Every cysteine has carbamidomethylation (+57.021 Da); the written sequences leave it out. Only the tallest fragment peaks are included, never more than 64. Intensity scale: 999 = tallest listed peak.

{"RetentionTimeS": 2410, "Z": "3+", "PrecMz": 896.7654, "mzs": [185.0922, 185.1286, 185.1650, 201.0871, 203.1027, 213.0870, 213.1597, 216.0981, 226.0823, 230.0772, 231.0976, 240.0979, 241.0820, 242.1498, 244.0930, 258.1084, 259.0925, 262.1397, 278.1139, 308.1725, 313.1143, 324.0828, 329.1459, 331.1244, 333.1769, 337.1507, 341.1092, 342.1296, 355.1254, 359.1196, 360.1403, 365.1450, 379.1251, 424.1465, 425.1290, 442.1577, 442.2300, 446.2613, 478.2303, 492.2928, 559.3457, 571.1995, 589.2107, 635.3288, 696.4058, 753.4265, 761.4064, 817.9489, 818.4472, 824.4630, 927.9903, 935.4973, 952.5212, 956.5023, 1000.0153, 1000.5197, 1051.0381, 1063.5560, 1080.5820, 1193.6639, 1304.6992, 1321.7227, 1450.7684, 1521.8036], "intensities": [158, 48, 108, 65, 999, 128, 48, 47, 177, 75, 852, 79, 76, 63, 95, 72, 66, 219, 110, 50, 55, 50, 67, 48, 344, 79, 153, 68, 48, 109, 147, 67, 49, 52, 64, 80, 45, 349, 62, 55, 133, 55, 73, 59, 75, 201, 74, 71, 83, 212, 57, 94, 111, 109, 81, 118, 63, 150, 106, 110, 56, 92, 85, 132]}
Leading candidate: TEENDTSGGYLAEQLQQAGHILADK - 0.99
Monoisotopic mass: 2687.2675 Da; Intensity explained: 88%; Cleavages seen: 20 of 24; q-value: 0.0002; Organism: Vibrio anguillarum; Neutral mass: 2687.274 Da; Residues the ladder does not order: T1-E2, N4-D5, G9-Y10, D24-K25
Ions assigned: 262.1397 -> y2, 333.1769 -> y3, 446.2613 -> y4, 559.3457 -> y5, 696.4058 -> y6, 753.4265 -> y7, 824.4630 -> y8, 952.5212 -> y9, 1080.5820 -> y10, 1193.6639 -> y11, 1321.7227 -> y12, 1450.7684 -> y13, 1521.8036 -> y14, 761.4064 -> y14^2, 817.9489 -> y15^2, 927.9903 -> y17^2, 956.5023 -> y18^2, 1000.0153 -> y19^2, 231.0976 -> b2, 360.1403 -> b3, 589.2107 -> b5, 935.4973 -> y9-NH3, 1063.5560 -> y10-NH3, 1304.6992 -> y12-NH3, 213.0870 -> b2-H2O, 342.1296 -> b3-H2O, 571.1995 -> b5-H2O, 203.1027 -> a2, 185.1286 -> int. LA, 201.0871 -> int. AE, 216.0981 -> int. EN-CO, 226.0823 -> int. EN-H2O, 230.0772 -> int. ND, 240.0979 -> int. EQ-H2O, 241.0820 -> int. EE-H2O, 242.1498 -> int. QL, 244.0930 -> int. EN, 258.1084 -> int. EQ, 259.0925 -> int. EE, 278.1139 -> int. GGY, 308.1725 -> int. GHI, 313.1143 -> int. NDT-H2O, 329.1459 -> int. AEQ, 331.1244 -> int. NDT, 341.1092 -> int. END-H2O, 359.1196 -> int. END, 365.1450 -> int. SGGY, 442.2300 -> int. LAEQ, 818.4472 -> y15^2 iso1, 1000.5197 -> y19^2 iso1

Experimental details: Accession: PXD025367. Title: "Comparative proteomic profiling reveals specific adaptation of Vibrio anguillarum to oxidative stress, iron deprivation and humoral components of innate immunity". In terms of species, the sample is from Vibrio anguillarum. The protease used was trypsin. Instrument used: Q Exactive. Fragmentation used: HCD.